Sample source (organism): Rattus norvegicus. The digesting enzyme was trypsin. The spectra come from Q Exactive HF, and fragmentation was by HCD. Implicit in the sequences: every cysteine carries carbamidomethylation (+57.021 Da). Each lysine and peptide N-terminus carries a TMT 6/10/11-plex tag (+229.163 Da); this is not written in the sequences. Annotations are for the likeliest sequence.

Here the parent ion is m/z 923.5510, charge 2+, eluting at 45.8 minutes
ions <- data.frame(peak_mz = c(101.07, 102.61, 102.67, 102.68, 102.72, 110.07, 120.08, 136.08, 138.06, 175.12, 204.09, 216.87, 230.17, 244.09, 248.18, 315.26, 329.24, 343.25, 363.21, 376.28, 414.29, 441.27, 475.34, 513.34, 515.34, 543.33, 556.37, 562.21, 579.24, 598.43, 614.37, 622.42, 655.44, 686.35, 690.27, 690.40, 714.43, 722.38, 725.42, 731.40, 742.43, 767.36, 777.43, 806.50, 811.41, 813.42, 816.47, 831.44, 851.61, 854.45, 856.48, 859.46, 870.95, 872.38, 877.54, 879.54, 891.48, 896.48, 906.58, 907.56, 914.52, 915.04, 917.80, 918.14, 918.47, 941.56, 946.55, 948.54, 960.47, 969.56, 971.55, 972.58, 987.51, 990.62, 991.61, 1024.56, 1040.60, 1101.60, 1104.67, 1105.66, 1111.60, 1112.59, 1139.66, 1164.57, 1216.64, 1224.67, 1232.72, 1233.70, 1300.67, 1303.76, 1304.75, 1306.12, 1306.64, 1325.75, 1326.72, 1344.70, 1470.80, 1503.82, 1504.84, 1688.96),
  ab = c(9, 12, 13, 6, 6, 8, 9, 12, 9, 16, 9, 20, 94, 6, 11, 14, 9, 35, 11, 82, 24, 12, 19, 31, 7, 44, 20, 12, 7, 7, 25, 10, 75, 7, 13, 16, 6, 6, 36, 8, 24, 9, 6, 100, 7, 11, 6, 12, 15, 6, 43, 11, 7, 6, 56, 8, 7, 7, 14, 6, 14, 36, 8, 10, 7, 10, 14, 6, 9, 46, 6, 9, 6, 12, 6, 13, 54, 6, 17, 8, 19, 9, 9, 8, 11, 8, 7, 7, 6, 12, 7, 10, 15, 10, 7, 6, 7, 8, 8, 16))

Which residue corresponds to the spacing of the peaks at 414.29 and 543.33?
gap=129.04; residue=glutamate (E); residue mass=129.04

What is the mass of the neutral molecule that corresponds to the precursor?
1845.087 Da, i.e. (m/z − 1.00728) × 2.

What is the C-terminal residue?
K = lysine.

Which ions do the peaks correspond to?
- 376.28: y1
- 475.34: y2
- 622.42: y3
- 806.50: y5
- 877.54: y6
- 990.62: y7
- 1104.67: y8
- 1232.72: y9
- 1303.76: y10
- 343.25: b1
- 414.29: b2
- 543.33: b3
- 614.37: b4
- 742.43: b5
- 856.48: b6
- 969.56: b7
- 1040.60: b8
- 315.26: a1
- 515.34: a3
- 714.43: a5
- 941.56: a7
- 915.04: prec-NH3^2+
- 101.07: immonium Q
- 120.08: immonium F
- 230.17: cleaved tag

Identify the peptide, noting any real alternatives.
{"LAEAQNIAPSFVK": "almost certain, 99%"}

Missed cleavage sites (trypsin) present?
Missed cleavages: none.

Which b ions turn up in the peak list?
b1, b2, b3, b4, b5, b6, b7 and b8.

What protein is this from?
ATP-dependent zinc metalloprotease YME1L1 (Yme1l1, Q925S8), residues 167 to 179.